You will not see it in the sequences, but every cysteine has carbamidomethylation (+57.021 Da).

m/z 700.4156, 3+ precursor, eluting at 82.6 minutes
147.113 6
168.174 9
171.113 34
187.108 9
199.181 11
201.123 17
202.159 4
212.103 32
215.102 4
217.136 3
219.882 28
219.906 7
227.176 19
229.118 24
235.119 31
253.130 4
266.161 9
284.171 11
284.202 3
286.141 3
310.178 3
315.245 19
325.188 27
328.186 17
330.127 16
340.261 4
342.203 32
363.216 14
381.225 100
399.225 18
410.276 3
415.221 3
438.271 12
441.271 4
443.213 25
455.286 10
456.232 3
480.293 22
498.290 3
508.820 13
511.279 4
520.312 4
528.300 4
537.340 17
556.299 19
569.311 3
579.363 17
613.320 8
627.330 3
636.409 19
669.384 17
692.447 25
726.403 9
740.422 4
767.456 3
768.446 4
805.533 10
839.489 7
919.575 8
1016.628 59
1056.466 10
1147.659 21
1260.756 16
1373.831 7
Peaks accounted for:
ion	m/z
y1	147.113
y2	284.171
y3	381.225
y4	480.293
y5	579.363
y6	692.447
y7	805.533
y8	919.575
y9	1016.628
y9²⁺	508.820
y10	1147.659
y11	1260.756
y12	1373.831
b2	171.113
b3	284.202
b4	399.225
b5	498.290
b6	613.320
b7	726.403
b8	839.489
y2-H2O	266.161
y3-H2O	363.216
internal DV-CO	187.108
internal IL-CO	199.181
internal LD-CO	201.123
internal PN	212.103
internal DV	215.102
internal IL	227.176
internal LD	229.118
internal PH	235.119
internal PNI	325.188
internal VLD	328.186
internal DVD	330.127
internal ILL	340.261
internal DIL	342.203
internal PNIL	438.271
internal VDIL	441.271
internal LDVD	443.213
internal DILL	455.286
internal PNILV	537.340
internal PNILVV	636.409
Peptide call: AVLDVDILLMPNILVVPHK
Assignment confidence: 0.99
Modified residues: none | Calculated mass: 2098.2224 Da | Protein match: Intermembrane lipid transfer protein Vps13 (Vps13, A1Z713) | Position in protein: 648-666 | Protein's organism: Drosophila melanogaster | Precursor neutral mass: 2098.225 Da | Residues the ladder does not order: A1-V2

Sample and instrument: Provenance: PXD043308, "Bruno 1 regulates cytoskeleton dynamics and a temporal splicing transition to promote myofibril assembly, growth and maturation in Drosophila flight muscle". In terms of species, the sample is from Drosophila melanogaster. Experimental condition: material: flight muscle. The protease here was trypsin. Instrument = Q Exactive HF; fragmentation = HCD.